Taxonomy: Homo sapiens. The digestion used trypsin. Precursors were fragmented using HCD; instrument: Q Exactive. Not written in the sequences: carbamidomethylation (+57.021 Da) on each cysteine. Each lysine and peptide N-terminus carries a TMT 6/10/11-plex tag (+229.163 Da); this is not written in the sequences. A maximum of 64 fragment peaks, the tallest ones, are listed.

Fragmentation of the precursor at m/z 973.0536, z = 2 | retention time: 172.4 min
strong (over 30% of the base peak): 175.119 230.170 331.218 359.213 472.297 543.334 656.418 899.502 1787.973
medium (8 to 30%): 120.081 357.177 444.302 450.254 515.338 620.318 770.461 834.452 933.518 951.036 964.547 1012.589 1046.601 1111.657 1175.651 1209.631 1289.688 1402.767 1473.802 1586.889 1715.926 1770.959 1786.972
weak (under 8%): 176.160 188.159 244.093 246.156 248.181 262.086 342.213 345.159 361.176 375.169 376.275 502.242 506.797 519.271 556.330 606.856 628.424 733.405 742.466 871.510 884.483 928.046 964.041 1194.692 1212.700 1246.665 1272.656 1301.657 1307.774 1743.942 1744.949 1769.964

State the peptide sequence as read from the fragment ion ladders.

A neutral mass of 1944.093 Da follows from the precursor at m/z 973.0536 with charge 2+.

Reading from the C-terminal end, the y series starts at water plus a proton (19.018):
y1 175.119: +156.101 = R
y2 246.156: +71.037 = A
y4 519.271: +273.115 = a gap that may be C(+57.02) + L/I, or S + W (this step gives no order)
y5 620.318: +101.047 = T
y6 733.405: +113.087 = L/I
y7 834.452: +101.047 = T
y8 933.518: +99.066 = V
y9 1046.601: +113.083 = L/I
y10 1175.651: +129.050 = E
y11 1289.688: +114.037 = N
y12 1402.767: +113.079 = L/I
y13 1473.802: +71.035 = A
Last y ion to whole peptide (MH+): 471.30 = a gap that may be E + L/I, after taking off the terminal +229.16 (this step gives no order)

From the N-terminus, the b series, with one proton (1.007) as its origin:
b1 359.213: +358.206 = E with the terminal +229.16
b2 472.297: +113.084 = L/I
b3 543.334: +71.037 = A
b4 656.418: +113.084 = L/I
b5 770.461: +114.043 = N
b6 899.502: +129.041 = E
b7 1012.589: +113.087 = L/I
b8 1111.657: +99.068 = V
b9 1212.700: +101.043 = T

That gives ELALNELVTLT[273.115 Da]AR; these steps do not settle the rest. Read L as L or I.

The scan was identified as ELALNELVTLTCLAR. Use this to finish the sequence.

The gap of 273.115 is C(cam)L, calculated 273.115.
Peptide mass: 1944.092 Da (calculated).

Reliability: 99%
Interpreted peaks: 359.21: b1, 543.33: b3, 472.30: b2, 230.17: whole tag, 899.50: b6, 331.22: a1, 656.42: b4, 175.12: y1, 1289.69: y11, 1012.59: b7, 770.46: b5, 1046.60: y9, 1473.80: y13, 834.45: y7, 1402.77: y12, 515.34: a3, 1111.66: b8, 444.30: a2, 933.52: y8, 964.55: precursor-NH3 2+, 1175.65: y10, 357.18: internal LNE, 620.32: y5, 733.41: y6, 1194.69: b9-H2O, 375.17: internal LTC, 244.09: internal NE, 871.51: a6, 1212.70: b9, 502.24: y4-NH3, 342.21: y3-NH3, 1307.77: b10-H2O, 262.09: internal TC, 964.04: precursor-H2O 2+, 1272.66: y11-NH3, 519.27: y4, 742.47: a5, 246.16: y2, 628.42: a4, 345.16: internal CLA